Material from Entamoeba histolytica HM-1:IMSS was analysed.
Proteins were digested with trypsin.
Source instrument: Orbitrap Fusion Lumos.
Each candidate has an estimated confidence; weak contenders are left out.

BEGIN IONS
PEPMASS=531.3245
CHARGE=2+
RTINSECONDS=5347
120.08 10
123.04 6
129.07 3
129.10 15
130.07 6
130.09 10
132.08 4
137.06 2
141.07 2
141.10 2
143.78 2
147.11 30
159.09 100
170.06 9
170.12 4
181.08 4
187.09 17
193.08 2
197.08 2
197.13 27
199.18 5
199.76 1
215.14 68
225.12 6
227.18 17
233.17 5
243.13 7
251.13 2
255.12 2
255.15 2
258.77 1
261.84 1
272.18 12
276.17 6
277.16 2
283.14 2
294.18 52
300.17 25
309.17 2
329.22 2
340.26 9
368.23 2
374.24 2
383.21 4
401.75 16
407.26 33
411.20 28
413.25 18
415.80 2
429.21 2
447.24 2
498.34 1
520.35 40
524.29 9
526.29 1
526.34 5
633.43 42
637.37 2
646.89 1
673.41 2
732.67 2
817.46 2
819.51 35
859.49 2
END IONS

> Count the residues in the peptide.
The peptide is 8 residues long.

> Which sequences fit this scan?
ELWLLLFK
Match confidence: 99%
Lower-ranked matches: -

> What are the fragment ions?
159.09 -> imm W, 215.14 -> a2, 294.18 -> y2, 633.43 -> y5, 520.35 -> y4, 819.51 -> y6, 407.26 -> y3, 147.11 -> y1, 411.20 -> b3-H2O, 300.17 -> int. LW, 413.25 -> int. LWL, 227.18 -> int. LL, 401.75 -> y6-NH3(2+), 129.10 -> y1-H2O, 272.18 -> int. LW-CO, 130.09 -> y1-NH3, 120.08 -> imm F, 524.29 -> b4-H2O, 340.26 -> int. LLL, 243.13 -> b2, 276.17 -> y2-H2O, 225.12 -> b2-H2O, 526.34 -> int. LWLL, 199.18 -> int. LL-CO, 429.21 -> b3, 374.24 -> int. LLF, 637.37 -> b5-H2O, 277.16 -> y2-NH3

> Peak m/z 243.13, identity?
Peak at m/z 243.13, assigned b2: the first 2 residues (EL), charge 1+.

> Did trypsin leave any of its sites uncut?
Zero.

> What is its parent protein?
Rap-GAP domain-containing protein (EHI_138990, B1N3Q0), residues 521 to 528.